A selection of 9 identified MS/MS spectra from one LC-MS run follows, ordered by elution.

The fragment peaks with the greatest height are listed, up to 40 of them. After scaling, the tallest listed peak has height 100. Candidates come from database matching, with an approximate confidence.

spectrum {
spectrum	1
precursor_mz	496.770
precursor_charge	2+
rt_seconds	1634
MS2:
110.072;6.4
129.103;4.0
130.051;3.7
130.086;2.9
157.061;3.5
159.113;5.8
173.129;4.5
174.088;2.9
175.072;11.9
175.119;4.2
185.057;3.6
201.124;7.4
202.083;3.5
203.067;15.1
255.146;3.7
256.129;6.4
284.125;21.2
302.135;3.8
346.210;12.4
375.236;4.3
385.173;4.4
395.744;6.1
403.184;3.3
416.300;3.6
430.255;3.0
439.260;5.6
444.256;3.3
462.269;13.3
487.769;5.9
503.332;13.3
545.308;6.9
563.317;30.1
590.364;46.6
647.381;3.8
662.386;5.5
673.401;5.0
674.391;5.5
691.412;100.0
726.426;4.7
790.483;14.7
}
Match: N[+0.9840]SVTSSLRK
Posterior probability: 90%
Modifications: deamidation on N1
Measured neutral mass: 991.525 Da
Order not shown by the fragments: L7-K9
Fragment matches:
m/z 691.412: y6
m/z 590.364: y5
m/z 284.125: b3-H2O
m/z 203.067: b2
m/z 790.483: y7
m/z 503.332: y4
m/z 346.210: y6^2+
m/z 175.072: a2
m/z 201.124: VT internal
m/z 395.744: y7^2+
m/z 487.769: precursor-H2O^2+
m/z 439.260: y8^2+
m/z 674.391: y6-NH3
m/z 673.401: y6-H2O
m/z 173.129: VT-CO internal
m/z 385.173: b4-H2O
m/z 129.103: y1-H2O
m/z 302.135: b3
m/z 185.057: b2-H2O
m/z 416.300: y3
m/z 403.184: b4
m/z 444.256: SSLR internal
m/z 430.255: y8-H2O^2+
m/z 130.086: y1-NH3

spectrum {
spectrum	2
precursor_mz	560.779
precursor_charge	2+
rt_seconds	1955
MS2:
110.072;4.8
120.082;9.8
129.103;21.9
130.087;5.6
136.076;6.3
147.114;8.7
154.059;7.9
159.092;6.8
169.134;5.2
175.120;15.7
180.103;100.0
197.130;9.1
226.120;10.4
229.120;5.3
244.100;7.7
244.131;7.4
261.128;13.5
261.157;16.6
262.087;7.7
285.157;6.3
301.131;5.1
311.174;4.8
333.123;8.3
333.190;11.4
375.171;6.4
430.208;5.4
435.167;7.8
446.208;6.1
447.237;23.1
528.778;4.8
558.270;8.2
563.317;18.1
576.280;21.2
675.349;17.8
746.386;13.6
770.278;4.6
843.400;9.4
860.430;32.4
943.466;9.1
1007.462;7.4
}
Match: IM[+15.9949]NAVEWNK
Posterior probability: 99%
Modifications: oxidation on M2
Measured neutral mass: 1119.543 Da
Order not shown by the fragments: none
Fragment matches:
m/z 860.430: y7
m/z 447.237: y3
m/z 129.103: y1-H2O
m/z 576.280: y4
m/z 675.349: y5
m/z 261.157: y2
m/z 746.386: y6
m/z 261.128: b2
m/z 843.400: y7-NH3
m/z 197.130: b2-CH4SO
m/z 943.466: y8-CH4SO
m/z 147.114: y1
m/z 333.123: M[+15.9949]NA internal
m/z 558.270: y4-H2O
m/z 262.087: M[+15.9949]N internal
m/z 244.131: y2-NH3
m/z 1007.462: y8
m/z 159.092: immonium W
m/z 375.171: b3
m/z 285.157: NAV internal
m/z 446.208: b4
m/z 130.087: y1-NH3
m/z 430.208: y3-NH3
m/z 229.120: VE internal
m/z 301.131: WN internal
m/z 311.174: b3-CH4SO
m/z 528.778: precursor-CH4SO^2+

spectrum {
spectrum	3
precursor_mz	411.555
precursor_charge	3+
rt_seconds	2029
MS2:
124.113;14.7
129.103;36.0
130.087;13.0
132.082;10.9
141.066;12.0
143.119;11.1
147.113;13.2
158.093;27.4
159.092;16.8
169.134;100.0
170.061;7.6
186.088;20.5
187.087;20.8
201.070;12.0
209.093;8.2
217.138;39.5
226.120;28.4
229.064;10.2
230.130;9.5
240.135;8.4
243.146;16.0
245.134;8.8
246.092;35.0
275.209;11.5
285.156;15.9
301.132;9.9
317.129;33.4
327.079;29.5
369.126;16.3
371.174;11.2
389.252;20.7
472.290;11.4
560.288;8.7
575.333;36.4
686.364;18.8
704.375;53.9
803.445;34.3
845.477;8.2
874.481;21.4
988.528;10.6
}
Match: IMNAVEWNKK
Posterior probability: 99%
Modifications: none
Measured neutral mass: 1231.643 Da
Order not shown by the fragments: none
Fragment matches:
m/z 704.375: y5
m/z 217.138: a2
m/z 575.333: y4
m/z 129.103: y1-H2O
m/z 803.445: y6
m/z 317.129: MNA internal
m/z 874.481: y7
m/z 389.252: y3
m/z 686.364: y5-H2O
m/z 159.092: immonium W
m/z 285.156: NAV internal
m/z 147.113: y1
m/z 130.087: y1-NH3
m/z 275.209: y2
m/z 988.528: y8
m/z 245.134: b2
m/z 560.288: y9^2+

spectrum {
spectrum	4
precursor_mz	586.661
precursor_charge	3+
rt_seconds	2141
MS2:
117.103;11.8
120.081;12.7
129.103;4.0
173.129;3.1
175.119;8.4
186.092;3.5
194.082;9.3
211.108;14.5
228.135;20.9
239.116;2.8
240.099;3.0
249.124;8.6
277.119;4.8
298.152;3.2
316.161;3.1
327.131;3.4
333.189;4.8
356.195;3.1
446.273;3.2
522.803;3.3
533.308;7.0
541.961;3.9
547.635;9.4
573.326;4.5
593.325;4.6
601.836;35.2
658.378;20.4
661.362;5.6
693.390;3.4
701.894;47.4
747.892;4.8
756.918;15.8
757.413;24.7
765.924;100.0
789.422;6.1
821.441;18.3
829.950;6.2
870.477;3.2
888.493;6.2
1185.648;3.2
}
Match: VQQSLGTRKELQ[+0.9840]KEL
Posterior probability: 90%
Modifications: deamidation on Q12
Measured neutral mass: 1756.961 Da
Order not shown by the fragments: K9-L15
Fragment matches:
m/z 765.924: y13^2+
m/z 701.894: y12^2+
m/z 601.836: y10^2+
m/z 757.413: y13-NH3^2+
m/z 228.135: b2
m/z 658.378: y11^2+
m/z 821.441: y14-NH3^2+
m/z 756.918: y13-H2O^2+
m/z 211.108: b2-NH3
m/z 829.950: y14^2+
m/z 888.493: y7
m/z 593.325: y10-NH3^2+
m/z 573.326: y9^2+
m/z 522.803: y8^2+
m/z 1185.648: y10-NH3
m/z 870.477: b8
m/z 356.195: b3

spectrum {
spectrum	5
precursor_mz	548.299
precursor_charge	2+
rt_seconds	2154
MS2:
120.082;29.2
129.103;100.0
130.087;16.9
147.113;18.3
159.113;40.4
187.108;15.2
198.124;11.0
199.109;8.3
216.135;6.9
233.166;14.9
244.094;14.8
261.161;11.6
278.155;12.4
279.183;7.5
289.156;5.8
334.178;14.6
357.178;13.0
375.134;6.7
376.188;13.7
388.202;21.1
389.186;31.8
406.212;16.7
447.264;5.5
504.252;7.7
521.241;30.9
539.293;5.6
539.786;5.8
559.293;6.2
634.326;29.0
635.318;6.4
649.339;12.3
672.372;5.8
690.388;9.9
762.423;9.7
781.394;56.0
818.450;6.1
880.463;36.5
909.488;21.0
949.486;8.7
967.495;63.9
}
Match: KSVFLDQMK
Posterior probability: 99%
Modifications: none
Measured neutral mass: 1094.583 Da
Order not shown by the fragments: none
Fragment matches:
m/z 129.103: y1-H2O
m/z 967.495: y8
m/z 781.394: y6
m/z 159.113: SV-CO internal
m/z 880.463: y7
m/z 389.186: y3-NH3
m/z 521.241: y4
m/z 120.082: immonium F
m/z 634.326: y5
m/z 388.202: y3-H2O
m/z 147.113: y1
m/z 130.087: y1-NH3
m/z 406.212: y3
m/z 187.108: SV internal
m/z 233.166: FL-CO internal
m/z 244.094: DQ internal
m/z 334.178: SVF internal
m/z 376.188: FLD internal
m/z 357.178: LDQ internal
m/z 278.155: y2
m/z 261.161: FL internal
m/z 198.124: b2-H2O
m/z 690.388: b6
m/z 949.486: b8
m/z 199.109: b2-NH3
m/z 216.135: b2
m/z 375.134: DQM internal
m/z 818.450: b7
m/z 539.786: precursor-NH3^2+
m/z 672.372: b6-H2O
m/z 539.293: precursor-H2O^2+
m/z 447.264: SVFL internal

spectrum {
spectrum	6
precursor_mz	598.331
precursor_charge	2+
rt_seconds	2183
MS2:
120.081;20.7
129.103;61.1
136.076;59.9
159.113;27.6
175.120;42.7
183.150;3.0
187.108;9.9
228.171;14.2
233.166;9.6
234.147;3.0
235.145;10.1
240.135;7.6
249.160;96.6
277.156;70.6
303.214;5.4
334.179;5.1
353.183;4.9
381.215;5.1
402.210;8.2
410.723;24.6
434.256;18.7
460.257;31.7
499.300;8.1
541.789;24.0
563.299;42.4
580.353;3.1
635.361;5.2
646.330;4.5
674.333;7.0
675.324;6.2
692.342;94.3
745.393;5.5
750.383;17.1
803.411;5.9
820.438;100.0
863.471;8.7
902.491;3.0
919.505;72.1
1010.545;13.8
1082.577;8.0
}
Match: LYVKEEMKR
Posterior probability: 99%
Modifications: none
Measured neutral mass: 1194.647 Da
Order not shown by the fragments: none
Fragment matches:
m/z 820.438: y6
m/z 249.160: a2
m/z 692.342: y5
m/z 919.505: y7
m/z 277.156: b2
m/z 136.076: immonium Y
m/z 175.120: y1
m/z 563.299: y4
m/z 460.257: y7^2+
m/z 410.723: y6^2+
m/z 541.789: y8^2+
m/z 434.256: y3
m/z 228.171: VK internal
m/z 402.210: y6-NH3^2+
m/z 1082.577: y8
m/z 674.333: y5-H2O
m/z 803.411: y6-NH3
m/z 303.214: y2

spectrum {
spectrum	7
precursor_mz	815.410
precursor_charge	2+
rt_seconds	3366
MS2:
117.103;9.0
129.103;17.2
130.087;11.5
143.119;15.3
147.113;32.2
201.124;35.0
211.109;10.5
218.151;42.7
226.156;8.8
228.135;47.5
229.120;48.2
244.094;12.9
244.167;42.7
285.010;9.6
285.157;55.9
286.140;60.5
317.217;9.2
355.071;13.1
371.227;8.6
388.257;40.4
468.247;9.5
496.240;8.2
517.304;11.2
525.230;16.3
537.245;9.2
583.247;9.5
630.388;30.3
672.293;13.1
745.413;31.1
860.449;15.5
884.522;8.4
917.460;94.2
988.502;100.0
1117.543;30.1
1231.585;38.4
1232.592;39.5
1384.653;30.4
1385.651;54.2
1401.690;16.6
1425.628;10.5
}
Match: VQGLNEAGDDLEAVAK as its M+1 isotope
Posterior probability: 85%
Modifications: none
Measured neutral mass: 1628.805 Da (M+1 peak)
Order not shown by the fragments: V1-Q2
Fragment matches:
m/z 988.502: y10
m/z 917.460: y9
m/z 285.157: b3
m/z 1385.651: y14-NH3 13C
m/z 229.120: DL internal
m/z 228.135: b2
m/z 218.151: y2
m/z 388.257: y4
m/z 1232.592: y12 13C
m/z 1231.585: y12
m/z 201.124: y2-NH3
m/z 147.113: y1
m/z 745.413: y7
m/z 1384.653: y14-NH3
m/z 630.388: y6
m/z 1117.543: y11
m/z 129.103: y1-H2O
m/z 1401.690: y14
m/z 860.449: y8
m/z 244.094: NE internal
m/z 130.087: y1-NH3
m/z 517.304: y5
m/z 211.109: b2-NH3
m/z 317.217: y3
m/z 371.227: y4-NH3

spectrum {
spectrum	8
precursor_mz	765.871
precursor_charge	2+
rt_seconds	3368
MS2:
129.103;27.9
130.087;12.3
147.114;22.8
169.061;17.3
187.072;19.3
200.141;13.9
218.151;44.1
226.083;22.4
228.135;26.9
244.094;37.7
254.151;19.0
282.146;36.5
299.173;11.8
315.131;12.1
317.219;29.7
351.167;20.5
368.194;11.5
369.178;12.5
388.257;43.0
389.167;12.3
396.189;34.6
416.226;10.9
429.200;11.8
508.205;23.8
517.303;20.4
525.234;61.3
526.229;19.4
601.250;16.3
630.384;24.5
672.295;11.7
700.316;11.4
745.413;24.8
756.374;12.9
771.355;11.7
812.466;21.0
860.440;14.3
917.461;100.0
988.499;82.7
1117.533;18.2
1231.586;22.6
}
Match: Q[+0.9840]GLNEAGDDLEAVAK
Posterior probability: 98%
Modifications: deamidation on Q1
Measured neutral mass: 1529.727 Da
Order not shown by the fragments: Q1-G2
Fragment matches:
m/z 917.461: y9
m/z 988.499: y10
m/z 525.234: b5-H2O
m/z 218.151: y2
m/z 388.257: y4
m/z 244.094: NE internal
m/z 282.146: b3-H2O
m/z 396.189: b4-H2O
m/z 317.219: y3
m/z 129.103: y1-H2O
m/z 228.135: LN internal
m/z 745.413: y7
m/z 630.384: y6
m/z 147.114: y1
m/z 1231.586: y12
m/z 226.083: NE-H2O internal
m/z 517.303: y5
m/z 187.072: b2
m/z 1117.533: y11
m/z 169.061: b2-H2O
m/z 860.440: y8
m/z 200.141: y2-H2O
m/z 130.087: y1-NH3
m/z 315.131: NEA internal
m/z 429.200: DLEA internal

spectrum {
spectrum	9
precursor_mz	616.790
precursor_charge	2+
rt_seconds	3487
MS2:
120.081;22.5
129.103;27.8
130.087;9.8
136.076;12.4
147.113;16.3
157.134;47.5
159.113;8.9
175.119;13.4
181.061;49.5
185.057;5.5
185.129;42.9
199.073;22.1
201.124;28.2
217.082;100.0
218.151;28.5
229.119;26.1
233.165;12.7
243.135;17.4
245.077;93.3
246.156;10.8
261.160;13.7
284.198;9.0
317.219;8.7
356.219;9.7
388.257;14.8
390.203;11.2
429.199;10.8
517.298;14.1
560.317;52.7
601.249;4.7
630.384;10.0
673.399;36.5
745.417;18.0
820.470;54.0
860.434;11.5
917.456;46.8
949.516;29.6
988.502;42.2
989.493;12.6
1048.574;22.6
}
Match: N[+0.9840]EAGDDLEAVAK
Posterior probability: 99%
Modifications: deamidation on N1
Measured neutral mass: 1231.565 Da
Order not shown by the fragments: N1-E2
Fragment matches:
m/z 217.082: a2
m/z 245.077: b2
m/z 917.456: y9
m/z 988.502: y10
m/z 218.151: y2
m/z 201.124: y2-NH3
m/z 129.103: y1-H2O
m/z 229.119: DL internal
m/z 745.417: y7
m/z 243.135: LE internal
m/z 147.113: y1
m/z 388.257: y4
m/z 517.298: y5
m/z 860.434: y8
m/z 429.199: DLEA internal
m/z 630.384: y6
m/z 130.087: y1-NH3
m/z 317.219: y3

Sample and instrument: The sample is from Homo sapiens. Fragmentation was done with HCD.